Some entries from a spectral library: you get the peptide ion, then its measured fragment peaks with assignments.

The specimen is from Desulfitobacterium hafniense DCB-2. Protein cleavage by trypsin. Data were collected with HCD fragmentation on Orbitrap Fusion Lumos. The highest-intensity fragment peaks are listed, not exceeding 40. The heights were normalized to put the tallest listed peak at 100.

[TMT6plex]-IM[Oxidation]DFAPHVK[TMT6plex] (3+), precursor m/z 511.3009
-----
#1 (110.072,26) (Imm-H)
#2 (120.082,32) (Imm-F)
#3 (166.063,11)
#4 (178.254,6)
#5 (207.126,18) (internal PH-CO)
#6 (209.141,7) (internal HV-CO)
#7 (230.172,28) (cleaved tag)
#8 (235.121,37) (internal PH)
#9 (237.137,7) (internal HV)
#10 (245.651,3)
#11 (306.708,43) (y3 2+)
#12 (311.700,5)
#13 (315.262,23) (a1)
#14 (343.258,14) (b1)
#15 (354.227,5)
#16 (355.235,28) (y4 2+)
#17 (362.702,5)
#18 (376.279,73) (y1)
#19 (382.744,4)
#20 (426.296,4) (b2-CH4SO)
#21 (464.288,3) (y6 2+)
#22 (475.349,100) (y2)
#23 (489.967,5) (parent-CH4SO 3+)
#24 (490.299,13) (b2)
#25 (541.323,66) (b3-CH4SO)
#26 (605.322,47) (b3)
#27 (612.409,35) (y3)
#28 (628.340,5)
#29 (656.383,3)
#30 (660.398,9)
#31 (688.393,36) (b4-CH4SO)
#32 (709.462,29) (y4)
#33 (724.396,4) (a4)
#34 (727.409,4)
#35 (728.411,7)
#36 (731.436,12)
#37 (752.391,21) (b4)
#38 (759.430,41) (b5-CH4SO)
#39 (795.434,5) (a5)
#40 (823.429,28) (b5)
-----
How sure: 0.99